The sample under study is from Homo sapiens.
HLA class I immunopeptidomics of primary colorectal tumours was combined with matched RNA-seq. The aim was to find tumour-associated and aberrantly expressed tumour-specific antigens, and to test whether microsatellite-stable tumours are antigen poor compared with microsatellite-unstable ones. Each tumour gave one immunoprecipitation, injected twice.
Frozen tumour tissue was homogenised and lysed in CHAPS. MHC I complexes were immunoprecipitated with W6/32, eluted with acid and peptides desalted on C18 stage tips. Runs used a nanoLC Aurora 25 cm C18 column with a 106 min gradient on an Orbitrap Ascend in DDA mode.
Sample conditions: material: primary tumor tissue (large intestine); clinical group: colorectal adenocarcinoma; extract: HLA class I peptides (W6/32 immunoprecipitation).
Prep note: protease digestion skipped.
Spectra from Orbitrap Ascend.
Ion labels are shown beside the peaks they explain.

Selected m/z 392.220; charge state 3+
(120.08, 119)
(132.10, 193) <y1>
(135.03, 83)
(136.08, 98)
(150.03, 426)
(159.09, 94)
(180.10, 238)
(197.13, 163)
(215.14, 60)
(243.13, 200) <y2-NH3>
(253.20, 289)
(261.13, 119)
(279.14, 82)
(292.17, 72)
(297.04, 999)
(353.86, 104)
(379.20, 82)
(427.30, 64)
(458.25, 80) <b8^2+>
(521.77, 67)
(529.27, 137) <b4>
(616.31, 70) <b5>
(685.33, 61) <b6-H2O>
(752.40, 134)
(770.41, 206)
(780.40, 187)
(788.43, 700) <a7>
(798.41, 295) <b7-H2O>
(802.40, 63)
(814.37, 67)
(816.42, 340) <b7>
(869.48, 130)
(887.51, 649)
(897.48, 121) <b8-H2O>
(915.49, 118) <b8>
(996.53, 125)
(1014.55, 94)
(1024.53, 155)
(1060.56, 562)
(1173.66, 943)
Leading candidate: REKDSSLVQL, 0.99
Modifications: none
Formula: C49H87N15O18
Calculated mass: 1173.6354 Da
Bond coverage: 5 of 9
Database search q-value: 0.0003
Protein match: Calcium-binding and coiled-coil domain-containing protein 1 (CALCOCO1, Q9P1Z2)
Residues: 456-465
Taxon: Homo sapiens
Order taken from the database: R1-D4, S6-L7